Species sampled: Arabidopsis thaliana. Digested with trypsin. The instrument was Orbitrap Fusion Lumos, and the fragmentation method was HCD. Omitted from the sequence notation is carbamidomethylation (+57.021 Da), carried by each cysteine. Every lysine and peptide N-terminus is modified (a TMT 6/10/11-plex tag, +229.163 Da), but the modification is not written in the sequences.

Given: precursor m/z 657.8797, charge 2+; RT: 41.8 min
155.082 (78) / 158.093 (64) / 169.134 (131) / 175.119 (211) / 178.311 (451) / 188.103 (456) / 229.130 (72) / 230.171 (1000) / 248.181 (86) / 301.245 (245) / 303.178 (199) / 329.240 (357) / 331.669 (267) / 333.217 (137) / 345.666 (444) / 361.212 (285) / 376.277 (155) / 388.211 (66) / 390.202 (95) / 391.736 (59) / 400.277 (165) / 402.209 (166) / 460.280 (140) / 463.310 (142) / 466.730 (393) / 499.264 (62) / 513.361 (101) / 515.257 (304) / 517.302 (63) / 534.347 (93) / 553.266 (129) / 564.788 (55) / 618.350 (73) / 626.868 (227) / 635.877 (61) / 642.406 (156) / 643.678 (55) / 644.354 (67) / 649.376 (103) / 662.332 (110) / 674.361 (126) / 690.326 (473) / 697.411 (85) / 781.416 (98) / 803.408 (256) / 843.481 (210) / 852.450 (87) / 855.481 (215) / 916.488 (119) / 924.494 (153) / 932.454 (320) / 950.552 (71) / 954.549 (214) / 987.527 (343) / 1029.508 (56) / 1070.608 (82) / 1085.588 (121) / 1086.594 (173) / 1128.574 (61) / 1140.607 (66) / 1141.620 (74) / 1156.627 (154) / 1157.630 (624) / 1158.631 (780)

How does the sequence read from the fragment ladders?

The precursor appears at m/z 657.8797 with charge 2+; its neutral mass is 1313.745 Da.

y ladder, read from the C-terminal end, beginning with water plus a proton (19.018):
y1 376.277: +357.259 = K(+229.16)
y2 463.310: +87.033 = S
y3 534.347: +71.037 = A
y4 697.411: +163.064 = Y
y6 855.481: +158.070 = a gap that fits A + S, or G + T (order open)
y7 954.549: +99.068 = V
Final y -> MH+: 360.20 = M with the terminal +229.16

b series, reading in from the N-terminus, initial value a proton (1.007):
b1 361.212: +360.205 = M with the terminal +229.16
b2 460.280: +99.068 = V
b3 517.302: +57.022 = G
b4 618.350: +101.048 = T
b5 781.416: +163.066 = Y
b6 852.450: +71.034 = A
From the final b ion to the full peptide (MH+, water subtracted): 444.29 = a gap that fits K(+229.16) + S (order open)

The assignment is MVGTYASK, and calculation gives its mass as 1313.742 Da.

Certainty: secure, 99%
Ions assigned:
- 376.277: y1
- 463.310: y2
- 534.347: y3
- 697.411: y4
- 855.481: y6
- 954.549: y7
- 361.212: b1
- 460.280: b2
- 517.302: b3
- 618.350: b4
- 781.416: b5
- 852.450: b6
- 333.217: a1
- 230.171: tag ion